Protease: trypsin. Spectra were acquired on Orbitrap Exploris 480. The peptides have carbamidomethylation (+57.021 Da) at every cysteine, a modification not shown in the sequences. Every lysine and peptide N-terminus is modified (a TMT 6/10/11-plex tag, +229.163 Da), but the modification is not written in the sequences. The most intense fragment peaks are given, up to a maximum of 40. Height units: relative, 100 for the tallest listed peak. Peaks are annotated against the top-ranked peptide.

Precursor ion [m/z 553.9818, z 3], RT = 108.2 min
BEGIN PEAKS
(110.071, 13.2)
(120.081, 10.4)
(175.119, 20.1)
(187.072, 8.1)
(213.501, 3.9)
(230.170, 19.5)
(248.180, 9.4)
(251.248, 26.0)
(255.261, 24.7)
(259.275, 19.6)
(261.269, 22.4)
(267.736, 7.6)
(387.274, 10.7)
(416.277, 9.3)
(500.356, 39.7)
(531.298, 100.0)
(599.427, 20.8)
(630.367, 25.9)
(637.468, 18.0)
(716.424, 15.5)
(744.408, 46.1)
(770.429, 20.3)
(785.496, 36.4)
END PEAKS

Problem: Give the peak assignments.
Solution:
175.119 y(1) +R
387.274 y(3) +LV
500.356 y(4) +L
599.427 y(5) +V
785.496 y(7) +GE
416.277 b(2) +SV
531.298 b(3) +D
630.367 b(4) +V
744.408 b(5) +N
187.072 internal GE
230.170 intact tag

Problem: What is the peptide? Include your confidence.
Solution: SVDVNMGEVLLVR
Confidence: 99%

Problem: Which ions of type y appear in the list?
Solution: y1, y3, y4, y5 and y7.

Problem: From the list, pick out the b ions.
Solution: b2, b3, b4 and b5.

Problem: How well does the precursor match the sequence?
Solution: The mass error is +0.4 ppm, as the calculated m/z is 553.9816.

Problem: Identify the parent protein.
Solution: Dihydrolipoyllysine-residue acetyltransferase component of pyruvate dehydrogenase complex, mitochondrial (Dlat, Q8BMF4), residues 444 to 456.